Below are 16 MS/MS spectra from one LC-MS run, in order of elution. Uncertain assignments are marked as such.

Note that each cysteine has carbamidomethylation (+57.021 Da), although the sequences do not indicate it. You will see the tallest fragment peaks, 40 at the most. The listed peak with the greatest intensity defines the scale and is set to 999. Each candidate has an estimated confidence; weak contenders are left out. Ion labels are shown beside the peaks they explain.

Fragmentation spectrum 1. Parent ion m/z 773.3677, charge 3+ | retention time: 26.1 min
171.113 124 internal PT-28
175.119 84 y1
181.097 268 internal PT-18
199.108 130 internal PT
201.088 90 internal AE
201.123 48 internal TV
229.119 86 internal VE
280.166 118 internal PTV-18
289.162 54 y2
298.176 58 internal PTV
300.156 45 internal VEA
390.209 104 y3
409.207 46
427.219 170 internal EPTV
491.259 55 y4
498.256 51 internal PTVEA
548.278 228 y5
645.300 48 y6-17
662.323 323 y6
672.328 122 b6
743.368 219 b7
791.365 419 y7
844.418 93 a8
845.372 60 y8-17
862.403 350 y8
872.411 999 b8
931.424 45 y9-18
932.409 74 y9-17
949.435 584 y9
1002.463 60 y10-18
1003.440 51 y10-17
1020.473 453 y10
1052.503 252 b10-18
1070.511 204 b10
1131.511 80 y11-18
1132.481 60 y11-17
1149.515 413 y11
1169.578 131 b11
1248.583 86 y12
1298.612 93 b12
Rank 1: GERDTIAEPTVEASAENGTTNR
Confidence in the match: confident
Formula: C92H152N30O40 | Mass error: +1.3 ppm | Precursor neutral mass: 2317.081 Da

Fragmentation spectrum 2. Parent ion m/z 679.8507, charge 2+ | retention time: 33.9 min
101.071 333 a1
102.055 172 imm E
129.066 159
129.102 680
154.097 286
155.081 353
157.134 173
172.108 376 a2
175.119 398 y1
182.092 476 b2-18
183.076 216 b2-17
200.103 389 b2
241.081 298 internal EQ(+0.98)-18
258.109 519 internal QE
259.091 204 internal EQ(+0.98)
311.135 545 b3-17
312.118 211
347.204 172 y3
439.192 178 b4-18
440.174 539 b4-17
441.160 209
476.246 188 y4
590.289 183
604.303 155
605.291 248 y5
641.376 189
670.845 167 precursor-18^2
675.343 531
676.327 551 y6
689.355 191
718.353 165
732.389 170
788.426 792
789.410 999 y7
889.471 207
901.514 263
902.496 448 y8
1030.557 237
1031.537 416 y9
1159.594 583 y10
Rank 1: QAQEILAEQ(+0.98)ATR
Confidence in the match: fairly confident
Formula: C56H95N17O22 | Mass error: +2.3 ppm | Precursor neutral mass: 1357.687 Da

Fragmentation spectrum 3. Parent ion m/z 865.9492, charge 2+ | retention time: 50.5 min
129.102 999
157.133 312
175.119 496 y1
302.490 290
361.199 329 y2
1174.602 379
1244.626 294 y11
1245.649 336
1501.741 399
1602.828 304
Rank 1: KTGAQAAIEAEGLEWR picked at isotope +1
Confidence in the match: tentative
Precursor neutral mass: 1729.884 Da (M+1 peak)

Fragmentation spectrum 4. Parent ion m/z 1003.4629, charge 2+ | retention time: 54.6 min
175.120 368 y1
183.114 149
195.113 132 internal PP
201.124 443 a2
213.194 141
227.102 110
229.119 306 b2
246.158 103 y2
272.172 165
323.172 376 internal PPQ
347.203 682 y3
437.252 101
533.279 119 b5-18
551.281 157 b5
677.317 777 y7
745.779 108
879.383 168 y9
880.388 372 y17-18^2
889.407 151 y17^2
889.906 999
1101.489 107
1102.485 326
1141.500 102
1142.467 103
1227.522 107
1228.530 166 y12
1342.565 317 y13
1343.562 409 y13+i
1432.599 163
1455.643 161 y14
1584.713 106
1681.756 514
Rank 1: EVPPQLNSFN(+0.98)SDGSADTAR
Confidence in the match: tentative
Other contenders: EVPPQLN(+0.98)SFNSDGSADTAR [tentative]
Precursor neutral mass: 2004.911 Da

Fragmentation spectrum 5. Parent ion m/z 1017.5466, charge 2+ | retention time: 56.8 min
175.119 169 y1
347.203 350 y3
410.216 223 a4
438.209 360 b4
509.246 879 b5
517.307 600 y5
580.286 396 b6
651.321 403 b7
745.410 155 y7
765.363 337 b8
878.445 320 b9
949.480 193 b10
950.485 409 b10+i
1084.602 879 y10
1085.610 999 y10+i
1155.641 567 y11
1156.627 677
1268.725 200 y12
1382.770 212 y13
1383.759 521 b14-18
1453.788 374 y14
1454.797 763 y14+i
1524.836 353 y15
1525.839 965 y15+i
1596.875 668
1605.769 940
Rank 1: ATQHAAANLAPLEIDAVTAR picked at isotope +1
Confidence in the match: confident
Formula: C87H145N27O29 | Precursor neutral mass: 2033.079 Da (M+1 peak)

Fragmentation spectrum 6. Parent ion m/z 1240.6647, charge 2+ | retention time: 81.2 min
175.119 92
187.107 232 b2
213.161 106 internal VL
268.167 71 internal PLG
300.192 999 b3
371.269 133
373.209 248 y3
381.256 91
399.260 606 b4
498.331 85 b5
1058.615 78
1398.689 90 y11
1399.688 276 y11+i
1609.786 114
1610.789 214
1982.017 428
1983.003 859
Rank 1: SVLVVPLGESVPDEQKEIWPEK picked at isotope +2
Confidence in the match: fairly confident
Formula: C113H180N26O36 | Precursor neutral mass: 2479.315 Da (M+2 peak)

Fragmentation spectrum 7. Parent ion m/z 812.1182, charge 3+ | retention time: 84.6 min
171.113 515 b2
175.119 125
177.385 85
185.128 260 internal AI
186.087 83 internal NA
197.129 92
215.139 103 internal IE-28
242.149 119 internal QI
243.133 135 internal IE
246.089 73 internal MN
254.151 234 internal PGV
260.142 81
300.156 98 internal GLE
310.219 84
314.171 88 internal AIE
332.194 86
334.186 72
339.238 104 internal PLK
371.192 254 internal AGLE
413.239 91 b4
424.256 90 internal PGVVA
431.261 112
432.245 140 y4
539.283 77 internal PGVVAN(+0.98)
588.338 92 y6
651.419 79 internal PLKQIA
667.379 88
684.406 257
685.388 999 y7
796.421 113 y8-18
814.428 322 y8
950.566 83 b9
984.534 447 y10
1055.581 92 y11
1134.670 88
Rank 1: VAIEAPLKQIAMNAGLEPGVVAN(+0.98)K
Confidence in the match: tentative
Precursor neutral mass: 2433.333 Da

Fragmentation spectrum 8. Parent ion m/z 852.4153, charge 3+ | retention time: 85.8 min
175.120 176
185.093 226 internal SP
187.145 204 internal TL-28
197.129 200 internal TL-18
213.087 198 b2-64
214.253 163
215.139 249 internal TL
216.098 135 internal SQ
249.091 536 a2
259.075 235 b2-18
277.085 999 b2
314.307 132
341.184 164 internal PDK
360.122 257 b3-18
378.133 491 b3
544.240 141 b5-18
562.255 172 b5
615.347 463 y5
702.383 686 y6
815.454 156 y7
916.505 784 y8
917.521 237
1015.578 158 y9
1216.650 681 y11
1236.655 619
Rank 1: M(+15.99)ETLASQFEDAVSNVTISPDKQK picked at isotope +1
Confidence in the match: fairly confident
Other contenders: M(+15.99)ETLASQ(+0.98)FEDAVSNVTISPDKQK [doubtful]
Formula: C108H176N28O41S | Precursor neutral mass: 2554.224 Da (M+1 peak)

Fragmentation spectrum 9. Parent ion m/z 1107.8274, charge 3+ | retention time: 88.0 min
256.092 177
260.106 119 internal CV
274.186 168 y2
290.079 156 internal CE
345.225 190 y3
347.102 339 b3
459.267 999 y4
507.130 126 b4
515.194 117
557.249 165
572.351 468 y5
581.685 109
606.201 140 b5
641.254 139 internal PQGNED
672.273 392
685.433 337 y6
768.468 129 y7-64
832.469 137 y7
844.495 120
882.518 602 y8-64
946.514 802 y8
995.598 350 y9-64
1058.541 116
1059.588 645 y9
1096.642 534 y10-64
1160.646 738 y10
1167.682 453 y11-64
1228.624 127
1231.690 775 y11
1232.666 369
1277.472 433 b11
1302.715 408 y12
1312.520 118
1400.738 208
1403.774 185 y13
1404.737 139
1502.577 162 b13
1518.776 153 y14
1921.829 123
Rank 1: GCECVGYQAHDPQGNEDTAATLNM(+15.99)LINAVR picked at isotope +1
Confidence in the match: tentative
Other contenders: GCECVGYQAHDPQGN(+0.98)EDTAATLNM(+15.99)LINAVR [doubtful]
Precursor neutral mass: 3320.460 Da (M+1 peak)

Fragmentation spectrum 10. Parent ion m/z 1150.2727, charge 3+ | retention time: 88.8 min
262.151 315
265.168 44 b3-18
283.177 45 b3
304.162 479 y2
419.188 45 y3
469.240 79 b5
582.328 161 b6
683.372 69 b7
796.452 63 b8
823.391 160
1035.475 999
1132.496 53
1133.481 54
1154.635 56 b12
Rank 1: GPKGELTLTVASPIEVAVEENQVLVSRPDDER picked at isotope +1
Confidence in the match: fairly confident
Formula: C148H247N41O53 | Precursor neutral mass: 3447.796 Da (M+1 peak)

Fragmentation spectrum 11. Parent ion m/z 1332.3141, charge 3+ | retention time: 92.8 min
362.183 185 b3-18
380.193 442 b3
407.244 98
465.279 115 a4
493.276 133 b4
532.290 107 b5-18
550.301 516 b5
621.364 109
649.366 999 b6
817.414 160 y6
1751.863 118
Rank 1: ELHLGVPMVPTTDYINTIAPENEPEFPGDEEVERR picked at isotope +1
Confidence in the match: tentative
Precursor neutral mass: 3993.920 Da (M+1 peak)

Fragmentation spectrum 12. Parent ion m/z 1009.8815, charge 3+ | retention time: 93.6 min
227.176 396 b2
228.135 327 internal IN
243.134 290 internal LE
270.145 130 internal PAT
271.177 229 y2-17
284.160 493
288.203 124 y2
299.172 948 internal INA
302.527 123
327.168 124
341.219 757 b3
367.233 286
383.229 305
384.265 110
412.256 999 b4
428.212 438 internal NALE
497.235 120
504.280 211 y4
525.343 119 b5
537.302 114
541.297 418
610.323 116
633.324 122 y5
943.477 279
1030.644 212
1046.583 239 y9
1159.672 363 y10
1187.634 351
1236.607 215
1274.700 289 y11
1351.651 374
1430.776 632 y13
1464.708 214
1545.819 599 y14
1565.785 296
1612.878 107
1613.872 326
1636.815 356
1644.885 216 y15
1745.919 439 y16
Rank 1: LINALEPATSGTITVDGVDITALKESELR picked at isotope +1
Confidence in the match: confident
Formula: C131H224N34O47 | Precursor neutral mass: 3026.623 Da (M+1 peak)

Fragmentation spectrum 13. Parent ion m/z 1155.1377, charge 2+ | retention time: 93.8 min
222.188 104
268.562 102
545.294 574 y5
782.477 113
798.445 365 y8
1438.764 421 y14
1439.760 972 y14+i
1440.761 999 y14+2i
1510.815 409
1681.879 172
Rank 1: IVVGTSAGLAPEIMGLGPVPATEK picked at isotope +2
Confidence in the match: tentative
Precursor neutral mass: 2308.261 Da (M+2 peak)

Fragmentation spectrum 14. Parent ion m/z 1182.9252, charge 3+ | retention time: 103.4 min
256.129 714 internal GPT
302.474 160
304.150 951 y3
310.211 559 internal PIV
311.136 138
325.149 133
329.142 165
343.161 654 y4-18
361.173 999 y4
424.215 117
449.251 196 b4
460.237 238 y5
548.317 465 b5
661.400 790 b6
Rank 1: THPIVLPTVDVAELGVADRLGLSDEDDEEVGPTS picked at isotope +1
Confidence in the match: tentative
Precursor neutral mass: 3545.754 Da (M+1 peak)

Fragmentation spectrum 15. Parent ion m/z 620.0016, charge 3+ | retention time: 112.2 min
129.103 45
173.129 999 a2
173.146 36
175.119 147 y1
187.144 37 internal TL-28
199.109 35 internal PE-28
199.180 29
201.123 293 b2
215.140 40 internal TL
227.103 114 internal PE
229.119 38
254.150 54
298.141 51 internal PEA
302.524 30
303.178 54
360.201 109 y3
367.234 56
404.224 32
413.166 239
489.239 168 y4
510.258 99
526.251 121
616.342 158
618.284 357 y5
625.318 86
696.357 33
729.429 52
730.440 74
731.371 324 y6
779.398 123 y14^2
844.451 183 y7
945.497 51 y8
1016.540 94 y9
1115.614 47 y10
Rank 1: TVPEAEIVATLIEEANR picked at isotope +3
Confidence in the match: confident
Formula: C80H135N21O29 | Precursor neutral mass: 1856.983 Da (M+3 peak)

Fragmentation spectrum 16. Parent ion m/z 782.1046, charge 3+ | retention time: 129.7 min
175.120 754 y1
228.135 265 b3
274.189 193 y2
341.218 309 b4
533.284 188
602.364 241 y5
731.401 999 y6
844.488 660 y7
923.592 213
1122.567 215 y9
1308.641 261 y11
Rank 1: LGGLLVQAGLIGEDYIENTIVR picked at isotope +1
Confidence in the match: fairly confident
Formula: C105H175N27O33 | Precursor neutral mass: 2343.292 Da (M+1 peak)

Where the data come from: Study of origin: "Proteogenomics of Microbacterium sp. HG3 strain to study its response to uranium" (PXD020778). Sampled organism(s): Microbacterium sp. Proteins were separated by SDS-PAGE, gel bands were excised and digested with trypsin, and peptides were analysed by nanoLC-MS/MS with a 180-min gradient on a Q Exactive HF. Recorded for this sample: strain: HG3. Digestion was done with trypsin. Recorded on Q Exactive HF.